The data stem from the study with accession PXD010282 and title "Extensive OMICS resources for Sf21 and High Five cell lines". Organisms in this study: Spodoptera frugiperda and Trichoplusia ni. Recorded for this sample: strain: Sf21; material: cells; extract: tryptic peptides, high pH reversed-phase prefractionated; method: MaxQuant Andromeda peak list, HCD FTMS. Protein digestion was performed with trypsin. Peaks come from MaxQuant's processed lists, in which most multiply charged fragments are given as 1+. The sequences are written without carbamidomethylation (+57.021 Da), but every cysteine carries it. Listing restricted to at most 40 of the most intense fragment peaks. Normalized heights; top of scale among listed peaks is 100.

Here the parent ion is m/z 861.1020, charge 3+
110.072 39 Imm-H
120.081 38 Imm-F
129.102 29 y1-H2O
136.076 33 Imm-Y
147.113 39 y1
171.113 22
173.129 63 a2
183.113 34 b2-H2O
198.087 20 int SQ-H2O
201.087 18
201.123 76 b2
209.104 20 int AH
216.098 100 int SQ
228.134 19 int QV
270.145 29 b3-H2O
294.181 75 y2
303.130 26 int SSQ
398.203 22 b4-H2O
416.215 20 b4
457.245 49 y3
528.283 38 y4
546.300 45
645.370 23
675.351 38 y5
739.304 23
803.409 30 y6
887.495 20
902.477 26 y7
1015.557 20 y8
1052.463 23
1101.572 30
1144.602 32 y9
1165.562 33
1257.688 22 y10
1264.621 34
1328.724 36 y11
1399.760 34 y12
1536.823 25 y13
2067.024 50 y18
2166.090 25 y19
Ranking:
1) LSSQVTQDDAHAAIELVQFAYFK, 99%
Modified residues: none | Calculated mass: 2580.2860 Da | Precursor mass error: -0.7 ppm | Share of listed intensity explained: 80% | Bond coverage: 16 of 22 | From protein: DNA replication licensing factor MCM3 (LOC118269633, A0A2H1WWS3) | Location: 632-654 | Species: Spodoptera frugiperda